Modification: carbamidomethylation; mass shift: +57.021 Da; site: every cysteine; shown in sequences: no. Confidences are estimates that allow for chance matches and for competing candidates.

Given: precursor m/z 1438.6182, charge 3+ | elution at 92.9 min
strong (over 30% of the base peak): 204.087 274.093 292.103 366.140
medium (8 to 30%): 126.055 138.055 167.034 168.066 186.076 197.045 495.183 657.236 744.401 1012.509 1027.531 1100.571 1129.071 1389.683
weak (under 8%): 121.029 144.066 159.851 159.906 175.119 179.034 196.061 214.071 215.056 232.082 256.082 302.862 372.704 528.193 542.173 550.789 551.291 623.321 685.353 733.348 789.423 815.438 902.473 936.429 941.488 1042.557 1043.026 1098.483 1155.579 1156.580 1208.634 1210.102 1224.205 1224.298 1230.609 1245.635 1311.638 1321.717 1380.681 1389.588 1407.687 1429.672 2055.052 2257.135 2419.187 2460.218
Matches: unidentified
Precursor neutral mass: 4312.833 Da

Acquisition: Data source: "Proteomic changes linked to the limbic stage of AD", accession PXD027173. The origin of the sample is Homo sapiens. Sample details: material: brain tissue, entorhinal cortex; clinical group: Alzheimer's disease (Braak stage III-IV); extract: Fe(III)-IMAC phosphopeptide enrichment. Protease used: trypsin. Note that the data were acquired on Q Exactive HF with HCD fragmentation.